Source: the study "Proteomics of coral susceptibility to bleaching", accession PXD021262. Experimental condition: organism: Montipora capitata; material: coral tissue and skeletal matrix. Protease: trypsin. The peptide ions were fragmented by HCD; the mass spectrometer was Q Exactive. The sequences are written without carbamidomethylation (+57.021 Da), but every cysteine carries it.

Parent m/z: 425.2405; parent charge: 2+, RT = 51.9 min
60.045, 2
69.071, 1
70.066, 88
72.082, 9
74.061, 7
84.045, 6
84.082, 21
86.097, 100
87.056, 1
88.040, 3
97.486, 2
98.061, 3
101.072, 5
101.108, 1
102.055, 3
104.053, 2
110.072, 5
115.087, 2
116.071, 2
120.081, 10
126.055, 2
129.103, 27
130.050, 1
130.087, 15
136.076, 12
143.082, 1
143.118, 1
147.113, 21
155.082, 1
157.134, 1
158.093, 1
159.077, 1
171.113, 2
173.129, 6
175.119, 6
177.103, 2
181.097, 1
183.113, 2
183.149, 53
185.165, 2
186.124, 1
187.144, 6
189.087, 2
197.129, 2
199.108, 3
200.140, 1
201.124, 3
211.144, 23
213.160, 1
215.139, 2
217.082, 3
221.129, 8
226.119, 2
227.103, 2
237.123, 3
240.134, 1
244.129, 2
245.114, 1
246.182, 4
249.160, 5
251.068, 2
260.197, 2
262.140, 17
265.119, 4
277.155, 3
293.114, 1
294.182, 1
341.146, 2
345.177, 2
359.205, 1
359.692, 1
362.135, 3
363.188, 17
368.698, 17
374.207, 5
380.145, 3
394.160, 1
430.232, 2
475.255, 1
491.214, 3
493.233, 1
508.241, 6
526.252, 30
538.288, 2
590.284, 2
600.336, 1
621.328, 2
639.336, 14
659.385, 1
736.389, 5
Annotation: 147.113 [y1], 262.140 [y2], 538.288 [y4], 639.336 [y5], 211.144 [b2], 475.255 [b4], 129.103 [y1-H2O], 130.087 [y1-NH3], 244.129 [y2-H2O], 245.114 [y2-NH3], 621.328 [y5-H2O], 294.182 [b3-H2O], 183.149 [a2], 187.144 [internal IT-CO], 197.129 [internal IT-H2O], 215.139 [internal IT], 237.123 [internal TY-CO], 249.160 [internal YI-CO], 265.119 [internal TY], 277.155 [internal YI], 493.233 [internal TYID], 70.066 [Imm-P], 74.061 [Imm-T], 84.082 [Imm-K-NH3], 86.097 [Imm-L/I], 88.040 [Imm-D], 101.108 [Imm-K], 136.076 [Imm-Y]
Top hit: PITYIDK
Match confidence: medium
Also possible: IPLYESK [very low]
Different peptides fit this precursor.
Precursor neutral mass: 848.466 Da